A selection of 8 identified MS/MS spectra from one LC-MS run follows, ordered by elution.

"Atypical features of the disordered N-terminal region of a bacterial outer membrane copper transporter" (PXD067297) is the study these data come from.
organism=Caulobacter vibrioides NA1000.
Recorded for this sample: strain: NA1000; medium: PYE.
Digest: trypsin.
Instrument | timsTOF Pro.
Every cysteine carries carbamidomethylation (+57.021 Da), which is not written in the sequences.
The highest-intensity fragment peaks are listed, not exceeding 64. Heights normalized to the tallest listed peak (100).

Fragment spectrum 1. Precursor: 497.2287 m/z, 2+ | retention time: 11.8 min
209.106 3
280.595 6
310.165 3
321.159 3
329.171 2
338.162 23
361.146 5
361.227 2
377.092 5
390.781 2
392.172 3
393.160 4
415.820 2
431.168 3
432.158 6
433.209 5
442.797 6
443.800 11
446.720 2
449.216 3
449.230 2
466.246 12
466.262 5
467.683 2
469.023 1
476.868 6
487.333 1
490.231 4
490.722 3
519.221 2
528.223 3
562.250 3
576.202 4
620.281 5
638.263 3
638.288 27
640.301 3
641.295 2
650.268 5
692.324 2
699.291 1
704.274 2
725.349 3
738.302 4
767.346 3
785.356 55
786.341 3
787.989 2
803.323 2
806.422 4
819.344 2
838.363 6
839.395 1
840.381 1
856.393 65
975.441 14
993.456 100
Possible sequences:
#1 HAFGDQYR | 0.99
Assigned peaks: 466.246 = y3 +QYR, 638.288 = y5 +GD, 785.356 = y6 +F, 856.393 = y7 +A, 209.106 = b2 +HA, 528.223 = b5 +FGD, 819.344 = b7 +QY, 321.159 = y2-NH3, 449.216 = y3-NH3, 620.281 = y5-H2O, 767.346 = y6-H2O, 338.162 = b3-H2O, 638.263 = b6-H2O, 993.456 = p

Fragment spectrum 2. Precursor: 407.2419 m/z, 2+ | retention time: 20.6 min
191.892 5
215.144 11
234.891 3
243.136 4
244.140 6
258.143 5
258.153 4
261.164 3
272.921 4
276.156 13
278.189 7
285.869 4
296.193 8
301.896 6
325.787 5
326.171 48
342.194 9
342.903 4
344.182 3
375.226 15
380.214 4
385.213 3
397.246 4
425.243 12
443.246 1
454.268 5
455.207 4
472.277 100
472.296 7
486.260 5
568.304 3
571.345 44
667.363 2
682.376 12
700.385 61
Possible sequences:
#1 IEVPVEK | 0.90
Assigned peaks: 276.156 = y2 +EK, 375.226 = y3 +V, 472.277 = y4 +P, 571.345 = y5 +V, 700.385 = y6 +E, 243.136 = b2 +IE, 667.363 = b6, 258.143 = y2-H2O, 454.268 = y4-H2O, 682.376 = y6-H2O, 326.171 = int EVP, 425.243 = int EVPV

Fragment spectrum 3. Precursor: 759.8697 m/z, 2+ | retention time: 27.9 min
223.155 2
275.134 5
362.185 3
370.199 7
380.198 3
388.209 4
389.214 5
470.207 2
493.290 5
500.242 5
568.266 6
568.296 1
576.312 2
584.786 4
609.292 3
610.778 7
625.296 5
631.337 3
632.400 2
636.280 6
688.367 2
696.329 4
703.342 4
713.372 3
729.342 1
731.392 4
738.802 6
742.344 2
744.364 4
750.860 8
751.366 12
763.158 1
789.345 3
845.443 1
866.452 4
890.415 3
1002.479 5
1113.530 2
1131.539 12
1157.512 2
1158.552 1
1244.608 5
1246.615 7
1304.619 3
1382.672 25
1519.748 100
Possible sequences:
#1 HHLELTYFDTSR | 0.90
Assigned peaks: 625.296 = y5, 1002.479 = y8 +LTY, 1131.539 = y9 +E, 1244.608 = y10 +L, 388.209 = b3 +HHL, 731.392 = b6 +ELT, 1113.530 = y9-H2O, 370.199 = b3-H2O, 713.372 = b6-H2O, 750.860 = p-H2O²⁺, 751.366 = p-NH3²⁺

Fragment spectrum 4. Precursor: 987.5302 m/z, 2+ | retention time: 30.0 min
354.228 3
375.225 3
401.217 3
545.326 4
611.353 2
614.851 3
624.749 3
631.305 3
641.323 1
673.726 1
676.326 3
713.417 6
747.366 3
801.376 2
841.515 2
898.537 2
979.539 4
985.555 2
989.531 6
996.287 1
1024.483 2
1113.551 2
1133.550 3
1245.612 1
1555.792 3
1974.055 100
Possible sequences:
#1 AVFTEQALESGKPAAVVEK | 0.90
Assigned peaks: 375.225 = y3 +VEK, 545.326 = y5 +AV, 713.417 = y7 +PA, 841.515 = y8 +K, 898.537 = y9 +G, 985.555 = y10 +S, 676.326 = b6, 747.366 = b7 +A, 1133.550 = b11, 401.217 = b4-H2O, 1974.055 = p

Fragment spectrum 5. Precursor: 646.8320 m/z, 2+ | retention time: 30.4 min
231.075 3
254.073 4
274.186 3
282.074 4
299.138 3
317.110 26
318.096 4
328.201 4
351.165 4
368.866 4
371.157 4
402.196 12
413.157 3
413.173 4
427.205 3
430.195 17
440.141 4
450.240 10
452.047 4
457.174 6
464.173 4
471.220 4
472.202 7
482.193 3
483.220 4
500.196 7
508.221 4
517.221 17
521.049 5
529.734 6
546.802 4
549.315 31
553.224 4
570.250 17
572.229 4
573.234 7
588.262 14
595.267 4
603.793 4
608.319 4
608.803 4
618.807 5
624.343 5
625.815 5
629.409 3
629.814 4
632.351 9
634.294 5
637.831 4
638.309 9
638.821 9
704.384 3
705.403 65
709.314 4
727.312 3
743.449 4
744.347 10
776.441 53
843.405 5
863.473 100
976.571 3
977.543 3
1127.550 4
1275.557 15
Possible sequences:
#1 SDNLSAGVVFQR | 0.99
Assigned peaks: 450.240 = y3 +FQR, 549.315 = y4 +V, 705.403 = y6 +GV, 776.441 = y7 +A, 863.473 = y8 +S, 976.571 = y9 +L, 317.110 = b3 +SDN, 430.195 = b4 +L, 517.221 = b5 +S, 588.262 = b6 +A, 744.347 = b8 +GV, 843.405 = b9 +V, 413.173 = b4-NH3, 500.196 = b5-NH3, 570.250 = b6-H2O, 727.312 = b8-NH3, 402.196 = a4, 637.831 = p-H2O²⁺, 638.309 = p-NH3²⁺

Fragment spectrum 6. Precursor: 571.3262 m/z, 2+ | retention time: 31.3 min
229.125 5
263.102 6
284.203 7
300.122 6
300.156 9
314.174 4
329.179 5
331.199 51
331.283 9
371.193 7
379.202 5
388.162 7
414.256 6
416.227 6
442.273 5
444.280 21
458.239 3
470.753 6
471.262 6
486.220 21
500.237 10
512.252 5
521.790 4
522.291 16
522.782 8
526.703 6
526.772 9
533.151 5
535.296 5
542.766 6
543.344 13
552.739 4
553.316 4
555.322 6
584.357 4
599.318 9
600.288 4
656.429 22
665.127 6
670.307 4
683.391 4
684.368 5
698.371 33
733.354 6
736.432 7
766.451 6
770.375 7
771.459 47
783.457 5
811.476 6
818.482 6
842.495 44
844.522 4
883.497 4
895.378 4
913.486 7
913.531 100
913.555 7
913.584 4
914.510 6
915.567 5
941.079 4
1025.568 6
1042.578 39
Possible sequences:
#1 VEAADLVLPSK | 0.99
Assigned peaks: 331.199 = y3 +PSK, 444.280 = y4 +L, 543.344 = y5 +V, 656.429 = y6 +L, 771.459 = y7 +D, 842.495 = y8 +A, 913.531 = y9 +A, 1042.578 = y10 +E, 521.790 = y10²⁺, 300.156 = b3 +VEA, 371.193 = b4 +A, 486.220 = b5 +D, 698.371 = b7 +LV, 314.174 = y3-NH3

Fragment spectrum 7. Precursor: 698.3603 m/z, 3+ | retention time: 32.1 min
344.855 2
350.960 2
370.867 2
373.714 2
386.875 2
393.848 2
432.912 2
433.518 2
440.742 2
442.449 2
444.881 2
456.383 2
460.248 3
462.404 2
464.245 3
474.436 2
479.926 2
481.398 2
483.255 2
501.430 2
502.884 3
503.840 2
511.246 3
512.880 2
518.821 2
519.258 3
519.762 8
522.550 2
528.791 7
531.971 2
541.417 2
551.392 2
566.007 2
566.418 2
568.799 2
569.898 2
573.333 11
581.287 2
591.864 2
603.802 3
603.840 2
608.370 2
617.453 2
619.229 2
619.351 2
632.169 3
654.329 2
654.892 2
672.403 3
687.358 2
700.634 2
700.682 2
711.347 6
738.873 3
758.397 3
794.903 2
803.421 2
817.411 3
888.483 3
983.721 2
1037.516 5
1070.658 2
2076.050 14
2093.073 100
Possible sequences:
#1 KRDQFTFNPATDVISPTR | 0.90
Assigned peaks: 460.248 = y4, 573.333 = y5 +I, 672.403 = y6 +V, 888.483 = y8 +TD, 528.791 = y10²⁺ +PA, 1037.516 = b8, 519.258 = b8²⁺, 711.347 = b12²⁺, 817.411 = b14²⁺ +VI, 758.397 = b6-H2O, 2093.073 = p

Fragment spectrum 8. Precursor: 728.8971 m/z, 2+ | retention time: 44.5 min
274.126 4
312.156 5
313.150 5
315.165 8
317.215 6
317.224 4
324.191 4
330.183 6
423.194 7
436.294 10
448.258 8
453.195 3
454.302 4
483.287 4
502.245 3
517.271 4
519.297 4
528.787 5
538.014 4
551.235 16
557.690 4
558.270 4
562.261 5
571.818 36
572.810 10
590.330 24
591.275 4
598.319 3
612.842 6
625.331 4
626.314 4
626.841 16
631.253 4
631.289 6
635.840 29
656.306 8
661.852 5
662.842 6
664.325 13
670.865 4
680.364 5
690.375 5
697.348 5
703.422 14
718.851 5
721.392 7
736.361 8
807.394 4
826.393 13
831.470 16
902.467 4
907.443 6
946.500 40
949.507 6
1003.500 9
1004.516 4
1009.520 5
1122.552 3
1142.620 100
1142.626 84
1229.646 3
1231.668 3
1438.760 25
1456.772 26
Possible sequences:
#1 VSQPVDQLAAMLGK | 0.99
Assigned peaks: 317.215 = y3 +LGK, 448.258 = y4 +M, 519.297 = y5 +A, 590.330 = y6 +A, 703.422 = y7 +L, 831.470 = y8 +Q, 946.500 = y9 +D, 1142.626 = y11 +PV, 571.818 = y11²⁺, 635.840 = y12²⁺ +Q, 315.165 = b3 +VSQ, 626.314 = b6 +PVD, 1009.520 = b10, 626.841 = y12-H2O²⁺, 736.361 = b7-H2O, 1122.552 = b11-H2O, 598.319 = a6, 1456.772 = p, 312.156 = int PVD, 313.150 = int SQP